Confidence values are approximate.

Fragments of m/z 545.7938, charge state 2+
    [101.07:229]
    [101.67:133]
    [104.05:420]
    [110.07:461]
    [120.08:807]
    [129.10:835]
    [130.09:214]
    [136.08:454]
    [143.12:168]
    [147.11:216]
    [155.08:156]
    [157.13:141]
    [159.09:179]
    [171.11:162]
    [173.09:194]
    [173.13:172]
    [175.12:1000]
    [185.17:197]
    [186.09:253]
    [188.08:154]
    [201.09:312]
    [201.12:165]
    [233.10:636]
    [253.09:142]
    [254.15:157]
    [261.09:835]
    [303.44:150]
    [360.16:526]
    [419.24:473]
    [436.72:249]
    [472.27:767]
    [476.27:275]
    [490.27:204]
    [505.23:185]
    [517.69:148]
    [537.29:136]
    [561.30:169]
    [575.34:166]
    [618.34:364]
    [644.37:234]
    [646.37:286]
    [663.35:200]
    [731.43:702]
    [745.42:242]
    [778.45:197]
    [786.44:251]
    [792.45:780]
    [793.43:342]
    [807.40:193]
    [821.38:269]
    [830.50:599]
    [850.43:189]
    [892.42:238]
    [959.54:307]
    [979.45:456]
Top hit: MEVIQW[Oxidation]LR
Confidence: likely, 75%
Neutral mass: 1089.573 Da
Fragment assignments:
ion	m/z
y1	175.12
y4	618.34
y5	731.43
y6	830.50
y7	959.54
b2	261.09
b3	360.16
y3-H2O	472.27
a2	233.10
immonium Q	101.07
immonium M	104.05
immonium W	159.09

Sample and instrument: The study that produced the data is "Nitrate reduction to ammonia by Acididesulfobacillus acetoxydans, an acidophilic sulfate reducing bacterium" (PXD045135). The analysed material came from Acididesulfobacillus acetoxydans. Recorded for this sample: strain: DSM 29876; material: cells; medium: anoxic basal medium with glycerol and yeast extract; time: mid-exponential phase; treatment: nitrate as electron acceptor (20 mM nitrate). Protease for the digest: trypsin. Run on Orbitrap Exploris 480, fragmented with HCD.